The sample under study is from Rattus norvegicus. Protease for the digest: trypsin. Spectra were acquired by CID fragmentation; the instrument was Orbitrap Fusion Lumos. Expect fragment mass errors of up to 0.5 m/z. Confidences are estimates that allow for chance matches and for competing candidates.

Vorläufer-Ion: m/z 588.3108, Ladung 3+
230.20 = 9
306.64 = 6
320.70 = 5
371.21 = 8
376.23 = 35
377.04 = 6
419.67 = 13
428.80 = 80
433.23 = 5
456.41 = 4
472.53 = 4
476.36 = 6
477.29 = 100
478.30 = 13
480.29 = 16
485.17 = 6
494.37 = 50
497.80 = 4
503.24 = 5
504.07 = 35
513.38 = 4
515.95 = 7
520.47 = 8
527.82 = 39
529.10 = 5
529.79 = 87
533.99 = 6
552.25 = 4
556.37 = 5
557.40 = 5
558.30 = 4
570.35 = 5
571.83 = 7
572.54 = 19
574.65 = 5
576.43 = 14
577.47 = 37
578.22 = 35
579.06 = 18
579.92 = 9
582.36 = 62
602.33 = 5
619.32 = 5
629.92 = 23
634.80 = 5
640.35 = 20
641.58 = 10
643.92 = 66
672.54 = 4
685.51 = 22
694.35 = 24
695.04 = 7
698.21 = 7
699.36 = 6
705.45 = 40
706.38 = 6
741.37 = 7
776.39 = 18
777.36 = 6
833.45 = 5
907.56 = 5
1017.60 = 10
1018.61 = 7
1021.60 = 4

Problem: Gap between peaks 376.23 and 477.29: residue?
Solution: The spacing of 101.06 matches threonine (T), whose residue mass is 101.05.

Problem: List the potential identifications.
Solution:
* [TMT6plex]-C[Carbamidomethyl]LHTDMADITK[TMT6plex] 0.99

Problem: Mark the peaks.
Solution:
b3++: 320.70
b4++: 371.21
y1+: 376.23
y1+ isotope: 377.04
b5-H2O++: 419.67
b5++: 428.80
y2+: 477.29
y2+ isotope: 478.30
b6++: 494.37
b2+: 503.24
b7++: 529.79
b8-H2O++: 578.22
prec-H2O+++: 582.36
b3+: 640.35
b9++: 643.92
b10-H2O++: 685.51
b10++: 694.35
y4+: 705.45
y4+ isotope: 706.38
b4+: 741.37
y5+: 776.39
y5+ isotope: 777.36
y6+: 907.56

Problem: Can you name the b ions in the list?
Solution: b2, b3, b4, b5, b6, b7, b9 and b10.

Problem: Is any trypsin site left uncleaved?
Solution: Missed cleavages: none.

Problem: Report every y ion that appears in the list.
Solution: y1, y2, y4, y5 and y6.

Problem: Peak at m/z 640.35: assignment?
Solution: m/z 640.35, ion b3+, the first 3 residues (CLH), charge 1+.